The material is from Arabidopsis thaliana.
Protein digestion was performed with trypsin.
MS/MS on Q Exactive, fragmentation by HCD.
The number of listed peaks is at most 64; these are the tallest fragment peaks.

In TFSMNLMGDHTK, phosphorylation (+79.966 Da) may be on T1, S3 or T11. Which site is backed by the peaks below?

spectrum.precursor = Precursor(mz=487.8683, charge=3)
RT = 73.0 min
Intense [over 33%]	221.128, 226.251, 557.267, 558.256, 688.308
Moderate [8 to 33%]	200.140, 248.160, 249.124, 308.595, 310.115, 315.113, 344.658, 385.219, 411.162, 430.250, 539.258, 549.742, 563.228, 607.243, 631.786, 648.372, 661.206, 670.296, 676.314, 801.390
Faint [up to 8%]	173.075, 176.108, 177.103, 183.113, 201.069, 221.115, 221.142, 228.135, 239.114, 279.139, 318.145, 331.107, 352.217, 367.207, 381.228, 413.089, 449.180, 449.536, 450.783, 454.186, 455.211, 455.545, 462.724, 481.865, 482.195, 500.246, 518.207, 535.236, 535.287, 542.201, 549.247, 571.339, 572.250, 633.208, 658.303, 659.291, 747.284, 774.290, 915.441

The modification is assigned to S3: TFS[Phospho]MNLMGDHTK. S3 accounts for b2 at 249.124 and y10++ at 607.243, which T1 cannot do. Putting the modification on S3 matches y5 at 557.267, b5 at 661.206 and y6 at 688.308; putting it on T11 does not.

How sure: 99%
Annotation: 200.140: internal-NL-CO, 221.128: a2, 228.135: internal-NL, 239.114: internal-HT, 248.160: y2, 249.124: b2, 279.139: y5++, 310.115: internal-GDH, 318.145: b3-H3PO4, 344.658: y6++, 367.207: y3-H2O, 385.219: y3, 411.162: internal-GDHT, 413.089: internal-S[Phospho]MN, 449.180: b4-H3PO4, 454.186: y11+++, 455.211: precursor-H3PO4+++, 455.545: precursor-H3PO4+++ 13C, 481.865: precursor-H2O+++, 482.195: precursor-NH3+++, 500.246: y4, 539.258: y5-H2O, 557.267: y5, 558.256: y10-H3PO4++, 563.228: b5-H3PO4, 607.243: y10++, 631.786: y11-H3PO4++, 633.208: a5, 661.206: b5, 670.296: y6-H2O, 676.314: b6-H3PO4, 688.308: y6, 774.290: b6, 801.390: y7, 915.441: y8